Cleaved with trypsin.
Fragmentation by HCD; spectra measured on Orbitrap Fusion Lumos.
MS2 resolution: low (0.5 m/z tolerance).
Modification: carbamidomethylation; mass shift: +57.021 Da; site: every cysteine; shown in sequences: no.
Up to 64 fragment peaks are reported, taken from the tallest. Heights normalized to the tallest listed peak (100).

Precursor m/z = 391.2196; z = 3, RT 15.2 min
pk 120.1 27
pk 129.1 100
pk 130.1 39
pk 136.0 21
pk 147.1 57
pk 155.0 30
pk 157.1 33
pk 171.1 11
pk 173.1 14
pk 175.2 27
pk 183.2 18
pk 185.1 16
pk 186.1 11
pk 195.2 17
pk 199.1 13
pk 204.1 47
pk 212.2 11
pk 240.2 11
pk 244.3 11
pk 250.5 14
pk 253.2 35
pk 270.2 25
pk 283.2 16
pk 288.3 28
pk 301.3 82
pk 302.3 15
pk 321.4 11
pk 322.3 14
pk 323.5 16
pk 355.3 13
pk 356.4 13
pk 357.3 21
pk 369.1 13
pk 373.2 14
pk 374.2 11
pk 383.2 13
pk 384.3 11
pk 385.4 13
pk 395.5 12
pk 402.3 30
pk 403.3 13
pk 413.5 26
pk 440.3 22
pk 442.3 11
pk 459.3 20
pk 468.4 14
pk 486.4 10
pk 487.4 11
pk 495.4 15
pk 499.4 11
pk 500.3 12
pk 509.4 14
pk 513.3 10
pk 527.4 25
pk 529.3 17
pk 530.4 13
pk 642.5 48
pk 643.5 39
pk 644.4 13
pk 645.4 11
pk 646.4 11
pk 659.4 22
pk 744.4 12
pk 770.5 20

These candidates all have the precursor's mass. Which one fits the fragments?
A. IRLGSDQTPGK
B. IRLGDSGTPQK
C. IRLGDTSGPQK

The answer is A, IRLGSDQTPGK. Matched b and y ions stand at 19 for A, 11 for B and 8 for C.

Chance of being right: 0.99
Labelled peaks:
y1-H2O: 129.1
y3: 301.3
y1: 147.1
b6: 642.5
y2: 204.1
b2-NH3: 253.2
y4: 402.3
b5: 527.4
b2: 270.2
b4: 440.3
b7: 770.5
y3-H2O: 283.2
y6 2+: 323.5
b3: 383.2
a3: 355.3
y8 2+: 395.5
b10 2+ or y5-NH3: 513.3